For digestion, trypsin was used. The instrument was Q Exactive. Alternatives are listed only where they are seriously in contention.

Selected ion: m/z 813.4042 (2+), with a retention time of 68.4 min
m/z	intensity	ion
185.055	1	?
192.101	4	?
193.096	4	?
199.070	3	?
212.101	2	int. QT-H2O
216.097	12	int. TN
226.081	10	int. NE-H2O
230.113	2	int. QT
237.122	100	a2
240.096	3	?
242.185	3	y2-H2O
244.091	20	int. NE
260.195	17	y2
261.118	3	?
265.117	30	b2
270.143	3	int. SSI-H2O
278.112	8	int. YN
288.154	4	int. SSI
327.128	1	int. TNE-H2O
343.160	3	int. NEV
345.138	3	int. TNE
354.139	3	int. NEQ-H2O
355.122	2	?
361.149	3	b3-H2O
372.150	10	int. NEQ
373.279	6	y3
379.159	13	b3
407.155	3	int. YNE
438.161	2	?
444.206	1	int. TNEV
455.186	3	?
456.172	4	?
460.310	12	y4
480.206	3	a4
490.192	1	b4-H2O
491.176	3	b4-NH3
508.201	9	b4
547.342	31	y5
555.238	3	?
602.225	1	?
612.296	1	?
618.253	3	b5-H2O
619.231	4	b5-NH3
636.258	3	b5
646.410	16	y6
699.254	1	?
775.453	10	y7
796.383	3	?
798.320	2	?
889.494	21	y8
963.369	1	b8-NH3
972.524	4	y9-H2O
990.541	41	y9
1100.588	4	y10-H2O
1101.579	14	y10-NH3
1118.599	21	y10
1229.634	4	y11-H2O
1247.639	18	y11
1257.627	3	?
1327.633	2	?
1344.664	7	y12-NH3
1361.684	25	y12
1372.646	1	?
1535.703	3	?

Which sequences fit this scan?
TYNEQTNEVSSIIK
Assignment confidence: 99%

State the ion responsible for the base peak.
At m/z 237.122 the ion is a2, which denotes the first 2 residues (TY), charge 1+, minus CO.

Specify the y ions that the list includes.
y2, y3, y4, y5, y6, y7, y8, y9, y10, y11 and y12.

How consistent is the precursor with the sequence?
Theory gives m/z 813.4045; the error is then -0.4 ppm.